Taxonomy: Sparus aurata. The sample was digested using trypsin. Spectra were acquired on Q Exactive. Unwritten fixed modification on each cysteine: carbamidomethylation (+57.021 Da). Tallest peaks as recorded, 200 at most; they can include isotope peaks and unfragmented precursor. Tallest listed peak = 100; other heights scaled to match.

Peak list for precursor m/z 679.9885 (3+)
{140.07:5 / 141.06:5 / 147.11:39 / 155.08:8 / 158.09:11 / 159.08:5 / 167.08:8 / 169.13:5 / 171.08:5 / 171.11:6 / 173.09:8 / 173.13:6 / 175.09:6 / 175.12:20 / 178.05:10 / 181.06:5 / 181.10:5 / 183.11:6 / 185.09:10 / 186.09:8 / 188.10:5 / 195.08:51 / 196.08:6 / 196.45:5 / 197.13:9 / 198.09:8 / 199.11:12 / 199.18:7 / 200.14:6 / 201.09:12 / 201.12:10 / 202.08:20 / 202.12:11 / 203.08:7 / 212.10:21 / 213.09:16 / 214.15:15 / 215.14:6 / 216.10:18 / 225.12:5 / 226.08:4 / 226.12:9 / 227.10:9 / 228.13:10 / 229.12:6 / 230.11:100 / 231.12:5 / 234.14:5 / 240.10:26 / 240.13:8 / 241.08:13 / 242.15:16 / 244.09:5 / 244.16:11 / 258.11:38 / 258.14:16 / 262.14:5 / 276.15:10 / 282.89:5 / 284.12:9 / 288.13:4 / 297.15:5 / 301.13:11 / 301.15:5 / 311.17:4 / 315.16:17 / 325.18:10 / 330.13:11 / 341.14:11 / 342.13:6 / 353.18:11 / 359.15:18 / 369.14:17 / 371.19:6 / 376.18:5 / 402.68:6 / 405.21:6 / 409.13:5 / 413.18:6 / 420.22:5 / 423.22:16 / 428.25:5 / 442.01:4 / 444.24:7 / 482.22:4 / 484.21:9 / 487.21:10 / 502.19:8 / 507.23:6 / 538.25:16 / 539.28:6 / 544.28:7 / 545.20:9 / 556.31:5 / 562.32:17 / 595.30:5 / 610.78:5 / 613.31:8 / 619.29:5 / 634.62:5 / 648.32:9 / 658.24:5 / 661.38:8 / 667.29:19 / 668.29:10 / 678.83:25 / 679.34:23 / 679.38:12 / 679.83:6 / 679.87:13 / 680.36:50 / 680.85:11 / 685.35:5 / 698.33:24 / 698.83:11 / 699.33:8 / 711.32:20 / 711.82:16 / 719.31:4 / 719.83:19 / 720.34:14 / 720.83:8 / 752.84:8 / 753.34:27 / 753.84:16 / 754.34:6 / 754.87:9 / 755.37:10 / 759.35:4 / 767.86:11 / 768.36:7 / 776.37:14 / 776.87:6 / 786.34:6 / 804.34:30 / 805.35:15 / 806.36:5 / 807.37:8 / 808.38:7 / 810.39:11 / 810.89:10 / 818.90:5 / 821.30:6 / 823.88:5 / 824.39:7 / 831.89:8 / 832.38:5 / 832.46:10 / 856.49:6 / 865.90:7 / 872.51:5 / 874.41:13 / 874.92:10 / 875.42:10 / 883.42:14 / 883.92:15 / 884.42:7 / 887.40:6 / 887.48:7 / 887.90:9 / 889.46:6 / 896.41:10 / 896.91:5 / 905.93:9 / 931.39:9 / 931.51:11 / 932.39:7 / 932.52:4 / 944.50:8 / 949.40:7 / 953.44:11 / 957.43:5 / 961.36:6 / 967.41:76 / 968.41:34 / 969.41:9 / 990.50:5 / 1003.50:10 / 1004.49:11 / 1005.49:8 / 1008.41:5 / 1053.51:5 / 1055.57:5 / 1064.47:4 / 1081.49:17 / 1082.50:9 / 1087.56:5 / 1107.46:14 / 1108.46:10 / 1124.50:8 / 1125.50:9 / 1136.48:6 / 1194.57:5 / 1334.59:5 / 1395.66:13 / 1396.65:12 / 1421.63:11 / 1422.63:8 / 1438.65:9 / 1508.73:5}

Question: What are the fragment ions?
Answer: 230.11: b2, 967.41: y7, 147.11: y1, 968.41: y7 isotope, 804.34: y6, 212.10: b2-H2O, 711.32: y11-NH3++, 719.83: y11++, 667.29: y5, 359.15: b3, 315.16: internal ISN, 423.22: y3, 538.25: y4, 711.82: y11-NH3++ isotope, 258.14: y2-H2O, 213.09: b2-NH3, 805.35: y6 isotope, 776.37: y12++, 1107.46: y8-NH3, 202.12: a2, 341.14: b3-H2O, 353.18: internal EQI-H2O, 1421.63: y11-NH3, 767.86: y12-NH3++, 1108.46: y8-NH3 isotope, 668.29: y5 isotope, 487.21: b4, 896.41: y14-NH3++, 276.15: y2, 969.41: y7 2nd isotope, 484.21: y7++, 1125.50: y8 isotope, 545.20: internal YHED, 1438.65: y11, 1124.50: y8, 831.89: y13-NH3++, 1422.63: y11-NH3 isotope, 949.40: y7-H2O, 768.36: y12-NH3++ isotope, 776.87: y12++ isotope, 405.21: y3-H2O, 402.68: y6++, 786.34: y6-H2O, 371.19: internal EQI, 342.13: b3-NH3, 1334.59: y10-NH3, 428.25: internal ISNI, 896.91: y14-NH3++ isotope, 610.78: y9-NH3++, 231.12: b2 isotope, 297.15: internal ISN-H2O, 619.29: y9++, 806.36: y6 2nd isotope

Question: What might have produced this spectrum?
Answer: TQEQISNIR[+0.9840]YHEDFEK [90%]

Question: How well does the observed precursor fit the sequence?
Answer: The m/z calculates to 679.9886, so the error is -0.1 ppm.